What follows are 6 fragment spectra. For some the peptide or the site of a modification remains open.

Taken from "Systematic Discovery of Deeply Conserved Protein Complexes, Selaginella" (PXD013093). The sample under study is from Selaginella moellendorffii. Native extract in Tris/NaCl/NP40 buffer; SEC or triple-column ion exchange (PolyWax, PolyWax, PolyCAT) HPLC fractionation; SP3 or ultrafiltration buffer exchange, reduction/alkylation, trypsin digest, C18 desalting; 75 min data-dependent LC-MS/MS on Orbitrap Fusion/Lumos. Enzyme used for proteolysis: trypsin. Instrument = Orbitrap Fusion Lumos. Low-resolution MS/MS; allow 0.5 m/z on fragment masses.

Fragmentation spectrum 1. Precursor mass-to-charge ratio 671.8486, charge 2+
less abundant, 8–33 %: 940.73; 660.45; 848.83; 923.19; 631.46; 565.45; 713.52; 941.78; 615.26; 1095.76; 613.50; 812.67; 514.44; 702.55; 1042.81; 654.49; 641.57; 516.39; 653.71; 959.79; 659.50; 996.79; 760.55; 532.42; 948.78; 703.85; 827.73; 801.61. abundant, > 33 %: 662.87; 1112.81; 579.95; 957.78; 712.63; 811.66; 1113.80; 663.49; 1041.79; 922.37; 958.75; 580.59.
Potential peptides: {"TEATEVFFAVTK": "very strong"}
Peak assignments: b5-H2O at 514.44, b5 at 532.42, y5 at 565.45, b6-H2O at 613.50, b6 at 631.46, precursor-H2O++ at 662.87, y6 at 712.63, y6 iso1 at 713.52, b7-H2O at 760.55, y7 at 811.66, y7 iso1 at 812.67, y8 at 940.73, y8 iso1 at 941.78, b9 at 996.79, y9 at 1041.79, y9 iso1 at 1042.81, b10 at 1095.76, y10 at 1112.81, y10 iso1 at 1113.80

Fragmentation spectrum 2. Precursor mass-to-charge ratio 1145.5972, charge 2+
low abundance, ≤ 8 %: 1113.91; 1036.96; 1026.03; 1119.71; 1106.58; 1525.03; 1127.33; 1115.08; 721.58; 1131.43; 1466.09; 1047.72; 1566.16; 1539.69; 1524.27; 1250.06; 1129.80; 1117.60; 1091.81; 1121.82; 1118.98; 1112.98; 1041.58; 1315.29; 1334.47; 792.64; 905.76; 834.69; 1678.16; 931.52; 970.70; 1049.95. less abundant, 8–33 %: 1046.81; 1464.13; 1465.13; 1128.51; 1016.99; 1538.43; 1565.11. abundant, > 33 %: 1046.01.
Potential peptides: {"TVPNNSLTPTFAAAALFVDNAR": "strong"}
Peak assignments: y6 at 721.58, y7 at 834.69, y8 at 905.76, y20++ at 1046.01, y11 at 1118.98, y14 at 1464.13, y14 iso1 at 1465.13, y15 at 1565.11, y15 iso1 at 1566.16, y16 at 1678.16

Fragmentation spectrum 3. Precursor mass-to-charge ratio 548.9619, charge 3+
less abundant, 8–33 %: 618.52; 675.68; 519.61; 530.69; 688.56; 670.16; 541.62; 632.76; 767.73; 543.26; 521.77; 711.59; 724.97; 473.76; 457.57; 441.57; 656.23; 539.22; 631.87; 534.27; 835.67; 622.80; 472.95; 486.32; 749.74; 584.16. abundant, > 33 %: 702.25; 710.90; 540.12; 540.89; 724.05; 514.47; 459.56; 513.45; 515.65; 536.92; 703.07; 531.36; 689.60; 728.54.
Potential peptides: {"TPALETDPMAVFKPK": "very strong"}
Peak assignments: y8++ or y12+++ at 459.56, b10++ at 514.47, y4 at 519.61, precursor-H2O+++ at 543.26, y5 at 618.52, y11++ at 631.87, y12++ at 688.56, y6 at 689.60, y13++ at 724.05, b7 at 728.54

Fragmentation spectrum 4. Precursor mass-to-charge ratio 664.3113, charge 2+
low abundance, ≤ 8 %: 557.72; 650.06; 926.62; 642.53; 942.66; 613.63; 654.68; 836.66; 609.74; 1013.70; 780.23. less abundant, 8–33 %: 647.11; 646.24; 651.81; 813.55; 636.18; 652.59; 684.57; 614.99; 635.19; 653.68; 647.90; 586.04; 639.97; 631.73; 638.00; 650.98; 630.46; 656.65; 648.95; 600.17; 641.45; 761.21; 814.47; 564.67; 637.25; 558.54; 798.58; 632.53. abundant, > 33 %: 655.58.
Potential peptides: {"EANSLEAEEHAK": "very strong"}
Peak assignments: precursor-H2O++ at 655.58, y7 at 813.55, y7 iso1 at 814.47, y8 at 926.62

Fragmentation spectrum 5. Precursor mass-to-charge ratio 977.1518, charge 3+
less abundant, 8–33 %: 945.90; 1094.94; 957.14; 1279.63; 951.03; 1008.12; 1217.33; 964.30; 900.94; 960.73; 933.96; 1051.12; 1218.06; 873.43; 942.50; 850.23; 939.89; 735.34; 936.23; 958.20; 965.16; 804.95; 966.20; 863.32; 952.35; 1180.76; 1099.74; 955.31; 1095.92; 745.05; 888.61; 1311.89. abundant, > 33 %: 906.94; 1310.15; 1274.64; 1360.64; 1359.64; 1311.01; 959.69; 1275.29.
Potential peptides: {"LVVADDESSTDVLVQGDDEQIEQLRR": "weak"}
Peak assignments: y14++ at 850.23, y7 at 942.50, y16++ at 957.14, y18++ at 1051.12, y19++ at 1094.94, y24++ at 1359.64

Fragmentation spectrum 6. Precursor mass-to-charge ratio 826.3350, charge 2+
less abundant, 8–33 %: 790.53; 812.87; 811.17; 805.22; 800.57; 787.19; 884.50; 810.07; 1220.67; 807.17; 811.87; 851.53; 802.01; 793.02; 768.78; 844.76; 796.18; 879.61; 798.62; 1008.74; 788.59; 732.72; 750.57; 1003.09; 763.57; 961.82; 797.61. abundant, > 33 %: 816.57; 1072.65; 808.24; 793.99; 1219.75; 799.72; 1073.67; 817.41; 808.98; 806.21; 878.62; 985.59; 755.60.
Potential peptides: {"TSDEFSTENYDSEK": "strong"}
Peak assignments: y12++ at 732.72, y6 at 755.60, y7 at 884.50, y8 at 985.59, y9 at 1072.65, y9 iso1 at 1073.67, y10 at 1219.75, y10 iso1 at 1220.67